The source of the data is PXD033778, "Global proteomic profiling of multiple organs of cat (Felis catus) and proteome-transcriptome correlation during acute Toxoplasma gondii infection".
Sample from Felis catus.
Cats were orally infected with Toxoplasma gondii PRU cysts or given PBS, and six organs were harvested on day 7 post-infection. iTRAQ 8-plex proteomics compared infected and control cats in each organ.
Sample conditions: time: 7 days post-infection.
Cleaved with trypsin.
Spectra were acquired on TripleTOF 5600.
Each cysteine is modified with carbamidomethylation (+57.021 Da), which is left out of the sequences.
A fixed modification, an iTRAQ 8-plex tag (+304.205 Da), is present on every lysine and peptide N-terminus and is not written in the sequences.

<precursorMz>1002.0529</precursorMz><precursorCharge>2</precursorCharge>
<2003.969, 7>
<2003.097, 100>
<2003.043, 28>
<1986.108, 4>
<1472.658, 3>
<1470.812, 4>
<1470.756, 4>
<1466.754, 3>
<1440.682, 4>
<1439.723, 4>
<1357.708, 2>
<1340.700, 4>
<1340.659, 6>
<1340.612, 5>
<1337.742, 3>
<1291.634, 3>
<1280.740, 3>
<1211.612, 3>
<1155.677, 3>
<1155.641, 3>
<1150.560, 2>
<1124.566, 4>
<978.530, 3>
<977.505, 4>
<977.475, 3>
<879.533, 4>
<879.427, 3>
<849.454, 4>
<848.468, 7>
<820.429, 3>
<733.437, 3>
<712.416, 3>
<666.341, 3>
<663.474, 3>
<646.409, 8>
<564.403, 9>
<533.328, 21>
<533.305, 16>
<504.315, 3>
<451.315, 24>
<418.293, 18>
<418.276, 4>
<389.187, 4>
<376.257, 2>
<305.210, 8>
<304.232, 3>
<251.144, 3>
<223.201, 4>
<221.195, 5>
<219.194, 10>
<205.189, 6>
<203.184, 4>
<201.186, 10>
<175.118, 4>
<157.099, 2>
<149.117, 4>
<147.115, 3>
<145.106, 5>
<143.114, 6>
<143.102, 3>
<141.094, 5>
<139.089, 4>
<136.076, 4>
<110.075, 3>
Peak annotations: 451.315 y1 +K, 564.403 y2 +I, 663.474 y3 +V, 879.533 y5 +SE, 1155.641 y7 +EF, 1357.708 y9 +SD, 1470.812 y10 +I, 418.293 b1 +L, 533.328 b2 +D, 646.409 b3 +I, 733.437 b4 +S, 848.468 b5 +D, 977.505 b6 +E, 1124.566 b7 +F, 1211.612 b8 +S, 1340.659 b9 +E, 1439.723 b10 +V, 1340.700 y9-17, 305.210 tag ion
First choice: LDISDEFSEVIK 90%
Modified residues: only the fixed ones; Chemical formula: C76[13C]14H147N19[15N]2O29; Backbone bonds with an ion: 11 of 11; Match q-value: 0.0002; Precursor neutral mass: 2002.091 Da